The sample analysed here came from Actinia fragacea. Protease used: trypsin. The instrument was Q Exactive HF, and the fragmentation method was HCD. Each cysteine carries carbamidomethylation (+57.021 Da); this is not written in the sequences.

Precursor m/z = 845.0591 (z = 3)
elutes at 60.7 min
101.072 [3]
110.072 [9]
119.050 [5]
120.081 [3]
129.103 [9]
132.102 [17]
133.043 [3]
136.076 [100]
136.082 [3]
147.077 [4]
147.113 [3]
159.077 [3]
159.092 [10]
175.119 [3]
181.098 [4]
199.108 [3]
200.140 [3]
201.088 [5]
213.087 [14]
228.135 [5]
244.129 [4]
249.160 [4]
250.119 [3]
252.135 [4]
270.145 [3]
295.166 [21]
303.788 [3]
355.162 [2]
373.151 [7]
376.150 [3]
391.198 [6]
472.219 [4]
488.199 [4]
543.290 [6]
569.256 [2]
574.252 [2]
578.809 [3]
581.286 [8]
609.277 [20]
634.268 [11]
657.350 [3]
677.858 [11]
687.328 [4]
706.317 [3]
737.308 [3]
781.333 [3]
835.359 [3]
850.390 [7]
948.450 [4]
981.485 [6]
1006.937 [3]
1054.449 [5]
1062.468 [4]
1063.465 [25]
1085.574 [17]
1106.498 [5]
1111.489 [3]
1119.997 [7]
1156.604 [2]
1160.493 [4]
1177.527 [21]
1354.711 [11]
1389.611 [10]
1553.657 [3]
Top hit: GEWVHPEIDNPDYSEDKNLYL
Match confidence: 99%
Modifications: none
Theoretical neutral mass: 2532.1445 Da
Precursor error: +4.3 ppm
Cleavage: one end was not made by the enzyme
Order taken from the database: G1-W3, P11-D12, S14-L19
Ion assignments:
ion	m/z
imm(H)	110.072
y1+	132.102
imm(Y)	136.076
a2+	159.077
imm(W)	159.092
internal NL-CO	200.140
internal PD	213.087
internal NL	228.135
internal DK	244.129
y2+	295.166
b3+	373.151
internal PDY	376.150
internal NLY	391.198
b4+	472.219
internal PEIDN	569.256
a5+	581.286
b5+	609.277
b6+	706.317
b7+	835.359
b8+	948.450
y8+	981.485
b18-H2O++	1054.449
b9+	1063.465
b19-NH3++	1111.489
b19++	1119.997
b10-NH3+	1160.493
b10+	1177.527
b12+	1389.611